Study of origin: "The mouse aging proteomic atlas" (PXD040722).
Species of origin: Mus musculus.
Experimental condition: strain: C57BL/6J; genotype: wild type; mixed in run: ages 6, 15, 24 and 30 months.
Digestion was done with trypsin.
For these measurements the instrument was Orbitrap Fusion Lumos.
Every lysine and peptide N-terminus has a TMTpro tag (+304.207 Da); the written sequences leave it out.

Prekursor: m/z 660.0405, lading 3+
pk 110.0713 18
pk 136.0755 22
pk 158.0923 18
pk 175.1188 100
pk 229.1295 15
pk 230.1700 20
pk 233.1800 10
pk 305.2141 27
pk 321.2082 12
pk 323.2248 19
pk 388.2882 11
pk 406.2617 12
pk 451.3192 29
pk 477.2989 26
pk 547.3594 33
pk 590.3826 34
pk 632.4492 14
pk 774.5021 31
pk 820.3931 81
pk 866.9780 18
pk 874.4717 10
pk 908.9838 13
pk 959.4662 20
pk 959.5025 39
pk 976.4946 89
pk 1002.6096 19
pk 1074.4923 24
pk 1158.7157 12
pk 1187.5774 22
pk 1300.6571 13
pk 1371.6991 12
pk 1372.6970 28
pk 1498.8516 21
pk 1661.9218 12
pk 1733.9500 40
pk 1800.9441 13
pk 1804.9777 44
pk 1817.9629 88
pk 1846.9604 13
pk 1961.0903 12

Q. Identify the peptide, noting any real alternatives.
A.
1) TALALLDRPNEYAAR	99%

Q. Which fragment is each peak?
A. 175.1188 (y1), 976.4946 (y8), 820.3931 (y7), 590.3826 (b3), 774.5021 (b5), 305.2141 (intact tag), 477.2989 (b2), 1074.4923 (y9-NH3), 136.0755 (immonium Y), 1187.5774 (y10-NH3), 1498.8516 (b11), 959.4662 (y8-NH3), 1002.6096 (b7), 158.0923 (y1-NH3), 866.9780 (b13++), 229.1295 (y2-NH3), 1300.6571 (y11-NH3), 406.2617 (b1), 1158.7157 (b8), 1661.9218 (b12), 1371.6991 (y12-NH3)

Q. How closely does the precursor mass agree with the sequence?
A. With a calculated m/z of 660.0395, the error comes to +1.4 ppm.

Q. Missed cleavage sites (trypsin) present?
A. The peptide contains none.

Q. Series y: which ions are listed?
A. y1, y7 and y8.